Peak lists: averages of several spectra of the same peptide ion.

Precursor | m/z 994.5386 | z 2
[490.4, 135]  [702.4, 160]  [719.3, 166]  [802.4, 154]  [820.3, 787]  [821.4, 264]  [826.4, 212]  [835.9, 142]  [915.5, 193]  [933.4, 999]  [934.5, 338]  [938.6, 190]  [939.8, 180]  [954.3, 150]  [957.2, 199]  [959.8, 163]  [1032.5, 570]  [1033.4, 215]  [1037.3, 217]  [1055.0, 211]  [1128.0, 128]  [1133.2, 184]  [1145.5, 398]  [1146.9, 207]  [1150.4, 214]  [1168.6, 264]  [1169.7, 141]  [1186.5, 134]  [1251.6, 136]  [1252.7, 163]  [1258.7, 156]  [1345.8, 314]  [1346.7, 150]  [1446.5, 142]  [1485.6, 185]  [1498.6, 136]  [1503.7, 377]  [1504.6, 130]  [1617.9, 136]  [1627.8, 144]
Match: WNALGTSLLVLTQTEVDK
Probability: 0.99
Elemental formula: C89H146N22O29
Explained intensity: 66%
From protein: Eukaryotic translation initiation factor 2A (SPBC4B4.04, O74965)
Location: 222-239
Protein's organism: Schizosaccharomyces pombe
Residues the ladder does not order: W1-L4, G5-T6, Q13-E15, V16-K18
Identified fragments: 719.3 is y6+; 820.3 is y7+; 933.4 is y8+; 1032.5 is y9+; 1145.5 is y10+; 1258.7 is y11+; 1345.8 is y12+; 1503.7 is y14+; 1168.6 is b11+; 1627.8 is b15+; 802.4 is y7-H2O+; 915.5 is y8-H2O+; 826.4 is b8-NH3+; 1251.6 is b12-H2O+; 1252.7 is b12-NH3+; 821.4 is y7+ M+1; 934.5 is y8+ M+1; 1033.4 is y9+ M+1; 1169.7 is b11+ M+1; 1346.7 is y12+ M+1; 1504.6 is y14+ M+1

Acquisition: Species of origin: Schizosaccharomyces pombe. Frag. method: CID. Low-resolution MS/MS; allow 0.5 m/z on fragment masses.